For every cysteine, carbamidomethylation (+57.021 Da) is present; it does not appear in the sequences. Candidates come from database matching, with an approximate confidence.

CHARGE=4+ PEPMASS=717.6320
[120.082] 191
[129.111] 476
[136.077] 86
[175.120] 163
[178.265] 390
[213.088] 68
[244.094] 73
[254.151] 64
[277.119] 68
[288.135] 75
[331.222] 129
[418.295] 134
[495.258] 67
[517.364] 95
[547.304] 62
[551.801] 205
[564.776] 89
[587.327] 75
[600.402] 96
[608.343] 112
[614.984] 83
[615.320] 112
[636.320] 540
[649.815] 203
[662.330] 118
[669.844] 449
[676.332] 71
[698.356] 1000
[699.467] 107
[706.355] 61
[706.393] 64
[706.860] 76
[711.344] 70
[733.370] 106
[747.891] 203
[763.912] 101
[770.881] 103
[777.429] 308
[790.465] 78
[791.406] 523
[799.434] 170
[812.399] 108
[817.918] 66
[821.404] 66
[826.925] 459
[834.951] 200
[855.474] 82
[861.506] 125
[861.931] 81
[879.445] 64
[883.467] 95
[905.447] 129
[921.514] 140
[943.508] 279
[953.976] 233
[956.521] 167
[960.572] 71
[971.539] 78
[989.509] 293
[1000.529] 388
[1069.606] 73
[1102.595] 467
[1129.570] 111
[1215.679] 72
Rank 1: VVGAHEIAPDLLASVGPLGAAAPGEEDRR
Assignment confidence: highly likely, 90%
Mods: none; Molecular formula: C124H203N37O41; Calculated monoisotopic mass: 2866.4937 Da; Error: +1.8 ppm; Bond coverage: 12 of 28; Protein: Hypothetical conserved protein (RHE_CH01924, Q2K8X6); Residues: 132-160; Stretches of unproven order: V1-I7, P9-D10, P17-L18, G19-D27
Interpreted peaks:
175.12 → y1 +R
331.22 → y2 +R
564.78 → y11++
669.84 → y13++ +PL
698.36 → y14++ +G
747.89 → y15++ +V
791.41 → y16++ +S
826.93 → y17++ +A
883.47 → y18++ +L
706.39 → b7
777.43 → b8 +A
989.51 → b10 +PD
495.26 → b10++
1102.60 → b11 +L
551.80 → b11++
1215.68 → b12 +L
608.34 → b12++
817.92 → y17-H2O++
213.09 → int PD
254.15 → int VGP

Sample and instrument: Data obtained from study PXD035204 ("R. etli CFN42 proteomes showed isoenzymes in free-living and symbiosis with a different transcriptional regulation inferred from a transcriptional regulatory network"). The sample under study is from Rhizobium etli CFN 42. Experimental condition: strain: CFN42; material: bacteroids from root nodules; setting: symbiosis with Phaseolus vulgaris; time: 18 days post-inoculation. Proteins were cut into peptides with trypsin. Run on LTQ, fragmented with HCD.